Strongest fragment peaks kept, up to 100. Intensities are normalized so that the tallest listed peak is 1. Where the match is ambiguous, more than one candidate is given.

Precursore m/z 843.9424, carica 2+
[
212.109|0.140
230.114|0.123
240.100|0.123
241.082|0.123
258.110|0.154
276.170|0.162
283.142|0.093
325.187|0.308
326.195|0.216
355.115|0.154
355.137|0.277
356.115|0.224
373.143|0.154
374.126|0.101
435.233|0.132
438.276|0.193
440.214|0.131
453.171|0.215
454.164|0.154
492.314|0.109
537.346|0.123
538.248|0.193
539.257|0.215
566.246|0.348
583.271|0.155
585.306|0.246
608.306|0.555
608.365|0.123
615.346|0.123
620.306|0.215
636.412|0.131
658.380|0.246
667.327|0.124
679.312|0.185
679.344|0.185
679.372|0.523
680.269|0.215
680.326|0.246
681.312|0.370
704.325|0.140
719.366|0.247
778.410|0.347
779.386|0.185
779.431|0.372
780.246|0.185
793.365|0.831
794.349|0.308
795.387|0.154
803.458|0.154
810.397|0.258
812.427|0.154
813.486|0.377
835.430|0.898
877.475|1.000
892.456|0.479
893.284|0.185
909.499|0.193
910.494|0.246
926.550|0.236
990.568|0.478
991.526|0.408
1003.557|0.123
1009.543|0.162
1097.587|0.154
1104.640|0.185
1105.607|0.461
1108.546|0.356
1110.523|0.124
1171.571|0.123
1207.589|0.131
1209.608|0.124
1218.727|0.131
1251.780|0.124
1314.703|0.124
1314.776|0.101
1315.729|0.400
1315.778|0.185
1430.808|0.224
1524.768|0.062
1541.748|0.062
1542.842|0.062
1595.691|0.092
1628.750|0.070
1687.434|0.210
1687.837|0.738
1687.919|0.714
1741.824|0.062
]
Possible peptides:
  QEDPLNLVVASM[Oxidation]NLK	0.99
Theoretical neutral mass: 1685.8658 Da
Precursor error: +2.6 ppm
Intensity explained: 31%
Bond coverage: 7 of 14
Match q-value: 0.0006
Source protein: CUB domain-containing protein (D915_001441, A0A4E0RLJ1)
Location: 187-201
What each peak is:
m/z 230.114: a2
m/z 240.100: b2-H2O
m/z 241.082: b2-NH3
m/z 258.110: b2
m/z 325.187: internal PLN
m/z 440.214: internal DPLN
m/z 566.246: b5-NH3
m/z 583.271: b5
m/z 608.306: y5
m/z 615.346: y6-CH4SO
m/z 679.344: y6
m/z 778.410: y7
m/z 793.365: b7-NH3
m/z 810.397: b7
m/z 813.486: y8-CH4SO
m/z 835.430: precursor-NH3++
m/z 877.475: y8
m/z 990.568: y9

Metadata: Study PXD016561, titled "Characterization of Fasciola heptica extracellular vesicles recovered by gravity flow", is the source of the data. The sample material stems from Fasciola hepatica. Proteins were proteolysed with trypsin.